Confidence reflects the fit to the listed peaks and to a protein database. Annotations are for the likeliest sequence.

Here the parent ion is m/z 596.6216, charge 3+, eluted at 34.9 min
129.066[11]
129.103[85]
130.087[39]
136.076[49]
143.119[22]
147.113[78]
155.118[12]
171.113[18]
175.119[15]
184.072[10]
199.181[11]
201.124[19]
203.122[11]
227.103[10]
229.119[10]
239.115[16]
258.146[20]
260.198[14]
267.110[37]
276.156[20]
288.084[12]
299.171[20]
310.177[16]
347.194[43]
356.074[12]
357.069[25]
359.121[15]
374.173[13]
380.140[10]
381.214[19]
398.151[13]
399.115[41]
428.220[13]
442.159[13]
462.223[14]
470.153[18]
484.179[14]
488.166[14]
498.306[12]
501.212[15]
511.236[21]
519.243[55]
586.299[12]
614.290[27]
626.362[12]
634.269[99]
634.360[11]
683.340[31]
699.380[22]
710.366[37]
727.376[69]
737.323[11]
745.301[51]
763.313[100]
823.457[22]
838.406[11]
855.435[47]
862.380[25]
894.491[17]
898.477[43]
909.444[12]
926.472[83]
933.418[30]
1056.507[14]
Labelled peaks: 147.113 (y1); 276.156 (y2); 347.194 (y3); 462.223 (y4); 519.243 (y5); 634.269 (y6); 763.313 (y7); 862.380 (y8); 933.418 (y9); 501.212 (b4); 614.290 (b5); 727.376 (b6); 855.435 (b7); 428.220 (b7(2+)); 926.472 (b8); 129.103 (y1-H2O); 130.087 (y1-NH3); 258.146 (y2-H2O); 745.301 (y7-H2O); 484.179 (b4-NH3); 838.406 (b7-NH3); 909.444 (b8-NH3); 586.299 (a5); 699.380 (a6); 898.477 (a8); 143.119 (internal AV-CO); 171.113 (internal AV); 201.124 (internal VE-CO); 229.119 (internal VE); 288.084 (internal N(deam)GD); 299.171 (internal QAV); 359.121 (internal N(deam)GDA); 498.306 (internal DRLL)
Best hit: NDDRLLQAVEN(deam)GDAEK, very high
Mods: deamidation on N11; Matched intensity: 67%; Source protein: Ankycorbin (RAI14, Q9P0K7); Location: 19-34; Order not fixed by the main ion series: N1-R4

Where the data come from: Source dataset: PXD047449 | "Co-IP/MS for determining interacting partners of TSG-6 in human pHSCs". This sample is of Homo sapiens origin. Recorded for this sample: material: primary hepatic stellate cells; treatment: vehicle (PBS); time: 1 h; extract: anti-His tag co-immunoprecipitation. The protease here was trypsin. Note that the data were acquired on Orbitrap Fusion with HCD fragmentation.